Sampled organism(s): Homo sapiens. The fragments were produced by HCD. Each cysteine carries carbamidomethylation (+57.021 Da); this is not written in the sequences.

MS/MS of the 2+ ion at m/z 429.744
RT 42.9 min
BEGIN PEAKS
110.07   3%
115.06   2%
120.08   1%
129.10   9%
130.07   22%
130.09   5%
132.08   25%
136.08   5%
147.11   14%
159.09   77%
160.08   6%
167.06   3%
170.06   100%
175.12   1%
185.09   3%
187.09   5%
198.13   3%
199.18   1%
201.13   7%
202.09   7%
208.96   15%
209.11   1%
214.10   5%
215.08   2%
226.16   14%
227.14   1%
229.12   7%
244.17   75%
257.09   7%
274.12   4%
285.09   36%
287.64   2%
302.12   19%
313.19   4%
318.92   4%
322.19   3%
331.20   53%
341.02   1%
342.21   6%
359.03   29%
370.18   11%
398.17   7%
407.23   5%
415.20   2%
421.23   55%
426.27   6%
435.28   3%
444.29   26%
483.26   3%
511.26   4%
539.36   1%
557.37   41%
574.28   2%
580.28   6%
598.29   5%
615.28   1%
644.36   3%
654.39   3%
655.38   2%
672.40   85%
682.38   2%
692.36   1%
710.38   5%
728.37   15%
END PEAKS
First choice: WDIISPK (firm)
Mods: none | Calculated monoisotopic mass: 857.4647 Da | Intensity explained: 59% | Protein match: TBC1 domain family member 25 (TBC1D25, Q3MII6) | Protein positions: 136-142 | Species: Homo sapiens | Neutral mass: 857.473 Da
Matched peaks: 672.40 (y(6)) | 159.09 (imm. W) | 244.17 (y(2)) | 421.23 (p-NH3²⁺) | 331.20 (y(3)) | 557.37 (y(5)) | 444.29 (y(4)) | 302.12 (b(2)) | 226.16 (y(2)-H2O) | 147.11 (y(1)) | 129.10 (y(1)-H2O) | 229.12 (int. DI) | 201.13 (int. IS) | 426.27 (y(4)-H2O) | 342.21 (int. DII) | 130.09 (y(1)-NH3) | 313.19 (y(3)-H2O) | 274.12 (a(2)) | 654.39 (y(6)-H2O) | 185.09 (int. SP) | 415.20 (b(3)) | 539.36 (y(5)-H2O) | 227.14 (y(2)-NH3)